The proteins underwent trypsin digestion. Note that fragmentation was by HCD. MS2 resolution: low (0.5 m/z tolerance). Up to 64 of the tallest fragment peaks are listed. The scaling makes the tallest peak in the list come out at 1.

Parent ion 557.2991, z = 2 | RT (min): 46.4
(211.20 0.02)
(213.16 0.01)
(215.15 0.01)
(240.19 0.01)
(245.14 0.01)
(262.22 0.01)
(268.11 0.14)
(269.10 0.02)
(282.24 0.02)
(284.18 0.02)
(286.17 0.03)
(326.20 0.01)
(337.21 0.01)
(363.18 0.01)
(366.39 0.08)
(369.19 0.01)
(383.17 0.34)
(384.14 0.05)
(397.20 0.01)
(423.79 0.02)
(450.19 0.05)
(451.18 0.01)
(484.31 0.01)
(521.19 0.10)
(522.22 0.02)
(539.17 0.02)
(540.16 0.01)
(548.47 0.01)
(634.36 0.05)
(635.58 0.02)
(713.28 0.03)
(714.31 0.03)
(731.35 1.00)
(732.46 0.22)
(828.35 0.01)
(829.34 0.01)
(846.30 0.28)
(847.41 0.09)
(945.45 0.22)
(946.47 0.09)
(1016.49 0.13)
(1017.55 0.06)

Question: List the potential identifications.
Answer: PAVDPLASTSR (confidence 0.99)

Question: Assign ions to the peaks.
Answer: b3 268.11; y3 363.18; y7^2 366.39; b4 383.17; b4+i 384.14; y4 450.19; y4+i 451.18; y5 521.19; y5+i 522.22; y6 634.36; y7-H2O 713.28; y7 731.35; y7+i 732.46; y8 846.30; y8+i 847.41; y9 945.45; y9+i 946.47; y10 1016.49; y10+i 1017.55

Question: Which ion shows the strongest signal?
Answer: At m/z 731.35 the ion is y7, which denotes the last 7 residues (PLASTSR), charge 1+.

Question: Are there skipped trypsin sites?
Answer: Zero.